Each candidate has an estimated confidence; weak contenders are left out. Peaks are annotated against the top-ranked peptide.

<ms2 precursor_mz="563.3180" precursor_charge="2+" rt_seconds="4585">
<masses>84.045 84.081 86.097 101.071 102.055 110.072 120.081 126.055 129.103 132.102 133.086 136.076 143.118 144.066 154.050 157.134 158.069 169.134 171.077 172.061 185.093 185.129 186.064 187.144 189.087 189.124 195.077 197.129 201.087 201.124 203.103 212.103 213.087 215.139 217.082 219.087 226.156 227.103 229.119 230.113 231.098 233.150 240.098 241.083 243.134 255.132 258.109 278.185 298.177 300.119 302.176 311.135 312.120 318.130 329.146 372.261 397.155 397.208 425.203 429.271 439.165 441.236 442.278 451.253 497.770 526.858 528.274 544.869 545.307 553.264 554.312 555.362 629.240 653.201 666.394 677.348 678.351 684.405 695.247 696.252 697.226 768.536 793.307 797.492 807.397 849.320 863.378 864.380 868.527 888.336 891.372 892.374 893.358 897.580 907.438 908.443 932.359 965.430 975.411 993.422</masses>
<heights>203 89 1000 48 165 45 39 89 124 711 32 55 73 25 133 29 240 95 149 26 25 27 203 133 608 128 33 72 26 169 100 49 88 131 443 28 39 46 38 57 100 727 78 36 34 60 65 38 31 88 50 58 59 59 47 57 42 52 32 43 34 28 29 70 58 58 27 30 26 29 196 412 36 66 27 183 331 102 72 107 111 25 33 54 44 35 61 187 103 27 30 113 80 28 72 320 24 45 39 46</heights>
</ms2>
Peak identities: y1 132.102; y5 555.362; y5(2+) 278.185; y6 684.405; y7 797.492; y8 868.527; b2 258.109; b3 329.146; b9(2+) 497.770; y6-18 666.394; b2-18 240.098; b2-17 241.083; b3-18 311.135; b3-17 312.120; b4-17 425.203; b5-18 553.264; a1 101.071; a2 230.113; parent-18(2+) 554.312; internal EPAV 397.208; immonium E-18 84.045; immonium L/I 86.097; immonium E 102.055
What it could be:
1. QEALEPAVRL	0.99
Mods: none
Elemental formula: C49H84N14O16
Calculated monoisotopic mass: 1124.6190 Da
Precursor mass error: +2.2 ppm
Backbone bonds with an ion: 5 of 9
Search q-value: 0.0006
From protein: Exosome complex component MTR3 (EXOSC6, Q5RKV6)
Protein positions: 127-136

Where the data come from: Species sampled: Homo sapiens. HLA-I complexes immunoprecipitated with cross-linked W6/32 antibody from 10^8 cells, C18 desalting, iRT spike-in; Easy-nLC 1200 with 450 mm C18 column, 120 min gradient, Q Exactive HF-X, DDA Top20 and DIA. Experimental condition: strain: HAP1; material: cultured cells; extract: HLA class I immunopeptides (W6/32 immunoprecipitation). The experiment did not involve protease digestion of the sample. The peptide ions were fragmented by HCD.